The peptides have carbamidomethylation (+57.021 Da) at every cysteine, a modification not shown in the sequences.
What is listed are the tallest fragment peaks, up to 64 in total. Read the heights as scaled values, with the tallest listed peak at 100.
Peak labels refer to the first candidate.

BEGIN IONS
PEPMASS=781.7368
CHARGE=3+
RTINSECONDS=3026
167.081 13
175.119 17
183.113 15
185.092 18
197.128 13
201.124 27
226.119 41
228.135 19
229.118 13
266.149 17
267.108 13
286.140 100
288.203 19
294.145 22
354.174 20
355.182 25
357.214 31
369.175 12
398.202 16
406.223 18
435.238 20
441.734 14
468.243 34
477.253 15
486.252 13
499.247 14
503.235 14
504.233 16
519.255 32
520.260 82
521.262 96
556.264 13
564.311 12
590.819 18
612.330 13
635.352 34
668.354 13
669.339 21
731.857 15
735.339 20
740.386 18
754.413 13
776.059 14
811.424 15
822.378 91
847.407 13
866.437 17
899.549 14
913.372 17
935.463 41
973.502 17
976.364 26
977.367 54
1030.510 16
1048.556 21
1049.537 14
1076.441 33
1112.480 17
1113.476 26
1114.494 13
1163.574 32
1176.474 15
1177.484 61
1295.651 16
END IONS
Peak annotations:
435.238: y3 +CKK
735.339: y6 +NAD
822.378: y7 +S
935.463: y8 +I
468.243: y8^2
1048.556: y9 +L
1163.574: y10 +D
866.437: y16^2
973.502: y18^2 +TL
1030.510: y19^2 +N
185.092: b2 +PS
398.202: b4 +VN
499.247: b5 +T
612.330: b6 +L
740.386: b7 +Q
811.424: b8 +A
1295.651: b13
167.081: b2-H2O
266.149: b3-H2O
1049.537: b11-H2O
776.059: prec-NH3^3
Proposed sequence: PSVNTLQAAANLDLISNADCKK
Match probability: 0.99
Competing matches: nothing close
PTMs: only the fixed ones; Monoisotopic mass: 2342.1900 Da; Precursor mass error: -0.6 ppm; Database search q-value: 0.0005; Protein: Peptidase S1 domain-containing protein (PSYICH_LOCUS1831, A0A9P0CHU8); Precursor neutral mass: 2342.189 Da

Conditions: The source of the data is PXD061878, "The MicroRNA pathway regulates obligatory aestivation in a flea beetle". The sample under study is from Psylliodes chrysocephalus. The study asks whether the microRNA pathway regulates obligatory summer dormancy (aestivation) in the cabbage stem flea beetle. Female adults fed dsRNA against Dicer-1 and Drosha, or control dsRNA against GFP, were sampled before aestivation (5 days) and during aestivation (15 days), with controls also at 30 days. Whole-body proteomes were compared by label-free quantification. The digesting enzyme was trypsin. MS2 spectra: HCD, acquired on Q Exactive.